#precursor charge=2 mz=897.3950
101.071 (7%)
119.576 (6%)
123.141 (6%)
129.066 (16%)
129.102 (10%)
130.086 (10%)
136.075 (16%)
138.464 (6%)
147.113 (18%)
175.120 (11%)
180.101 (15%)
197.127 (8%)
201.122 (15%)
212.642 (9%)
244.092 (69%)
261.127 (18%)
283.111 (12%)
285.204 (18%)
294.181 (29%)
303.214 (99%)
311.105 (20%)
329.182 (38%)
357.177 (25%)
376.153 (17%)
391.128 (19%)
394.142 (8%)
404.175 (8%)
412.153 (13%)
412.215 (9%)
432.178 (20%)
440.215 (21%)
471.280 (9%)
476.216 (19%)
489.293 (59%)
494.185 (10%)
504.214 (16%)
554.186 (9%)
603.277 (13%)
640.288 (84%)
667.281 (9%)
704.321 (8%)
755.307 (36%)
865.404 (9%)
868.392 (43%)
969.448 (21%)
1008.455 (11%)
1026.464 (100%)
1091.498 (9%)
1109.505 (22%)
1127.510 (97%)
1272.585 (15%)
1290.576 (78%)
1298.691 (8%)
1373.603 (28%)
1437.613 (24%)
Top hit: GADIM[Oxidation]YTGTLDC[Trioxidation]WRK (0.90)
Chemical formula: C75H116N20O27S2 | Calculated mass: 1792.7760 Da | Share of listed intensity explained: 82% | Cleavages seen: 13 of 14 | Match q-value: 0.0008 | Source protein: ADP/ATP translocase 1 (Slc25a4, P48962) | Position in protein: 246-260 | Order taken from the database: G1-A2
Peak labels: 147.11 is y1, 303.21 is y2, 489.29 is y3, 640.29 is y4, 755.31 is y5, 868.39 is y6, 969.45 is y7, 1026.46 is y8, 1127.51 is y9, 1290.58 is y10, 1437.61 is y11, 129.07 is b2, 244.09 is b3, 357.18 is b4, 504.21 is b5, 667.28 is b6, 129.10 is y1-H2O, 130.09 is y1-NH3, 285.20 is y2-H2O, 471.28 is y3-H2O, 476.22 is y7-H2O++, 1008.46 is y8-H2O, 1109.51 is y9-H2O, 440.22 is b5-CH4SO, 603.28 is b6-CH4SO, 704.32 is b7-CH4SO, 101.07 is a2, 329.18 is a4, 261.13 is internal-IM[Oxidation], 283.11 is internal-M[Oxidation]Y-CO, 311.11 is internal-M[Oxidation]Y, 376.15 is internal-DIM[Oxidation], 394.14 is internal-M[Oxidation]YT-H2O, 412.15 is internal-M[Oxidation]YT, 494.19 is internal-C[Trioxidation]WR, 136.08 is Y immonium

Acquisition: Material from Mus musculus was analysed. The proteins had been digested by trypsin.